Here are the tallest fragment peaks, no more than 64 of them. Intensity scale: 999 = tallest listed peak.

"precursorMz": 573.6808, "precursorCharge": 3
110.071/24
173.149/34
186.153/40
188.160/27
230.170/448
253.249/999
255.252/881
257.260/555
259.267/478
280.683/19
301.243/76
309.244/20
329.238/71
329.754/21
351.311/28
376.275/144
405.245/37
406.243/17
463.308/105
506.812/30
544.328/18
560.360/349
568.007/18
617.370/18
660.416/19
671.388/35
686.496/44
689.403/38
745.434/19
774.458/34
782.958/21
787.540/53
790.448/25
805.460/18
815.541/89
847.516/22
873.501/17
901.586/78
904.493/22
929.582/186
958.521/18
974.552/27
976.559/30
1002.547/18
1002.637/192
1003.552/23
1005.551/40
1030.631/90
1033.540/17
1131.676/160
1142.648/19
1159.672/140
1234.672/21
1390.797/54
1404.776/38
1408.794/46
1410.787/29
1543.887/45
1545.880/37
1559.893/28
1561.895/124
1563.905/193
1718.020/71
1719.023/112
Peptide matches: {"(+229.16)-VK(+229.16)ENTEPSK(+229.16)": "99%"}
Modifications: a TMT 6/10/11-plex tag on the N-terminus, a TMT 6/10/11-plex tag on K2 and a TMT 6/10/11-plex tag on K9; Elemental formula: C67[13C]12H134N15[15N]3O23; Calculated mass: 1718.0183 Da; Explained intensity: 39%; Bonds covered: 8 of 8; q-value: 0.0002; Taxon: Pisum sativum; Neutral mass: 1718.021 Da; Stretches of unproven order: none
Peak labels: intact tag = 230.170, y3 = 560.360, a5 = 1002.637, b4 = 929.582, a6 = 1131.676, y1 = 376.275, b6 = 1159.672, parent = 1719.023, y2 = 463.308, b5 = 1030.631, b3 = 815.541, a4 = 901.586, a1 = 301.243, b1 = 329.238, y8 = 1390.797, a3 = 787.540, b2 = 686.496, y4 = 689.403, y4-H2O = 671.388, b5-H2O²⁺ = 506.812, y5 = 790.448, y6 = 904.493, b6-NH3 = 1142.648, y3²⁺ = 280.683, parent-NH3³⁺ = 568.007, y7 = 1033.540

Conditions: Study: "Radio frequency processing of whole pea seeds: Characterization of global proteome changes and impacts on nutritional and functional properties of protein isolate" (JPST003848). Sample: Lathyrus oleraceus subsp. oleraceus. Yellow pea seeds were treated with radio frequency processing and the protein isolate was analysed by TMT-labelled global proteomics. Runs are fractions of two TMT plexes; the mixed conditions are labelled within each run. The sample: material: seed protein isolate. The proteins had been digested by trypsin. Tandem mass spectra were obtained on Q Exactive.